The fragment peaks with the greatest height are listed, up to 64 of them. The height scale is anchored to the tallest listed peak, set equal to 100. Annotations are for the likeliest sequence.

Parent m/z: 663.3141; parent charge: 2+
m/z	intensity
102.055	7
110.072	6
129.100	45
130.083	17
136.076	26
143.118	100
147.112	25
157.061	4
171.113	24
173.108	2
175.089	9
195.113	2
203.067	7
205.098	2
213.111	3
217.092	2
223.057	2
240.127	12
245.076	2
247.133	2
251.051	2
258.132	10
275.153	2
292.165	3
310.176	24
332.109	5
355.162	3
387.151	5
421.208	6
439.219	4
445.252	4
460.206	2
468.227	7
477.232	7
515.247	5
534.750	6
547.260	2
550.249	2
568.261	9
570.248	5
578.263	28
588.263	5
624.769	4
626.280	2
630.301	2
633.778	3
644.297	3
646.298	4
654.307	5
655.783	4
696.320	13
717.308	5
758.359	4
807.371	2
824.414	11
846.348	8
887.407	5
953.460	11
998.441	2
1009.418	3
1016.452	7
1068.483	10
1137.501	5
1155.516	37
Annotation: [(102.055, "E immonium"), (136.076, "Y immonium"), (143.118, "a2+"), (147.112, "y1+"), (171.113, "b2+"), (203.067, "internal-SD"), (245.076, "internal-DE"), (292.165, "y2-H2O+"), (310.176, "y2+"), (332.109, "internal-SDE"), (355.162, "b4-H2O+"), (387.151, "internal-QEE"), (421.208, "y3-H2O+"), (439.219, "y3+"), (460.206, "internal-SDEK"), (468.227, "y7-H2O++"), (477.232, "y7++"), (515.247, "internal-EKQE"), (534.750, "y8++"), (550.249, "y4-H2O+"), (568.261, "y4+"), (578.263, "y9++"), (654.307, "precursor-H2O++"), (696.320, "y5+"), (824.414, "y6+"), (887.407, "b8+"), (953.460, "y7+"), (998.441, "b9-H2O+"), (1016.452, "b9+"), (1068.483, "y8+"), (1137.501, "y9-H2O+"), (1155.516, "y9+")]
Peptide: GISDEKQEEYK
Confidence: very high, 99%
Mods: none
Monoisotopic mass: 1324.6147 Da
Backbone bonds with an ion: 9 of 10
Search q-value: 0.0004
Protein match: ATP-dependent protease ATPase subunit HslU (hslU, A8FL80)
Residues: 141-151
Species: Campylobacter jejuni
Precursor neutral mass: 1324.614 Da
Order taken from the database: G1-I2

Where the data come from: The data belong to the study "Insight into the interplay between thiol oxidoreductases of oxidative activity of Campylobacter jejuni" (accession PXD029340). The sample was sourced from Campylobacter jejuni subsp. jejuni 81116. Experimental condition: strain: 81116; genome: CP000814; material: cells; extract: periplasmic proteins (osmotic shock, TCA precipitation); medium: BHI with 5% fetal bovine serum; time: 16-18 h; setting: microaerobic, 37 °C. Digestion protease: trypsin. For these measurements the instrument was Q Exactive.